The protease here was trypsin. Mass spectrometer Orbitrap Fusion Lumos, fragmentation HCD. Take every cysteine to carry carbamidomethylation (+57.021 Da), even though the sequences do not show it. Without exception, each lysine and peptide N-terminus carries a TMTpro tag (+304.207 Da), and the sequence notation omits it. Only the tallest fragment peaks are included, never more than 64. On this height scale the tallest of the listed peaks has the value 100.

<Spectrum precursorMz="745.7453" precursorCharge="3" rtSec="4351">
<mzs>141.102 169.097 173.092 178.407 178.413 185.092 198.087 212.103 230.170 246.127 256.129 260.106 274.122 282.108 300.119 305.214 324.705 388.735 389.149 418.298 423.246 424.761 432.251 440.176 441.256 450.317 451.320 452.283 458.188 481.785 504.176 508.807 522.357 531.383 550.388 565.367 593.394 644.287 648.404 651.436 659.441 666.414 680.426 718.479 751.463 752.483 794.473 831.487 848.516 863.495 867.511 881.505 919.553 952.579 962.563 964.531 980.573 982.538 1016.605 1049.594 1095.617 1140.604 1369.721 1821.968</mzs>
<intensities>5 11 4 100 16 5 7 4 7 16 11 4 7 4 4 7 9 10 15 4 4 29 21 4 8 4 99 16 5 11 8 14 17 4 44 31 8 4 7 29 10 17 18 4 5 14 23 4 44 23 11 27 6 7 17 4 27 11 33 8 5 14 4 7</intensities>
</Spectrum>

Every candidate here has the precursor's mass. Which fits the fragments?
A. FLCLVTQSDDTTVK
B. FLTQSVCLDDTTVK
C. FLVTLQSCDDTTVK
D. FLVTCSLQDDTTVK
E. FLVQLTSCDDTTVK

Answer: B
Matched ions (b and y): 8 for A, 14 for B, 8 for C, 8 for D and 8 for E.

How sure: 99%
Peak assignments: 451.320 (y1) | 550.388 (y2) | 651.436 (y3) | 752.483 (y4) | 867.511 (y5) | 982.538 (y6) | 1095.617 (y7) | 452.283 (b1) | 565.367 (b2) | 666.414 (b3) | 794.473 (b4) | 881.505 (b5) | 980.573 (b6) | 1140.604 (b7) | 964.531 (y6-H2O) | 648.404 (b3-H2O) | 863.495 (b5-H2O) | 962.563 (b6-H2O) | 952.579 (a6) | 246.127 (CL-CO internal) | 260.106 (VC internal) | 274.122 (CL internal) | 389.149 (CLD internal) | 504.176 (CLDD internal) | 305.214 (intact tag)